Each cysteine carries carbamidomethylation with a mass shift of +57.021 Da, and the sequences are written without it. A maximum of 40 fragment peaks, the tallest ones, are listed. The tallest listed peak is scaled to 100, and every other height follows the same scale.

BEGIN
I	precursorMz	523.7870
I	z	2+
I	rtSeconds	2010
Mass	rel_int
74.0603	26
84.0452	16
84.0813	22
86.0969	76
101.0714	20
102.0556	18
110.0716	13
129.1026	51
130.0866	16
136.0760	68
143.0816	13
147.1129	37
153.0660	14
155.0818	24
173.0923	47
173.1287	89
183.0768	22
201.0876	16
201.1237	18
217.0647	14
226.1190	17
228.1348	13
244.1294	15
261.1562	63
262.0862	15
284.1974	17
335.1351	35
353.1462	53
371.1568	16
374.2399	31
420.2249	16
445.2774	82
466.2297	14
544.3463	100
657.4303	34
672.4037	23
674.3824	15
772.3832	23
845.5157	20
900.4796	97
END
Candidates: {"M(+15.99)NINIQAVK": "medium", "M(+15.99)NINLQAVK": "very low"}
Mass alone cannot separate the I and L versions.
Measured neutral mass: 1045.559 Da
What each peak is for the first candidate: immonium Q-NH3 at 84.0452, immonium K-NH3 at 84.0813, immonium L/I at 86.0969, immonium Q at 101.0714, y1-H2O at 129.1026, y1-NH3 at 130.0866, y1 at 147.1129, b2 at 262.0862, y4 at 445.2774, y6 at 672.4037

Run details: Sample conditions: organism: Treponema phagedenis; material: cell pellet. Protein digestion was performed with trypsin. The data come from Q Exactive.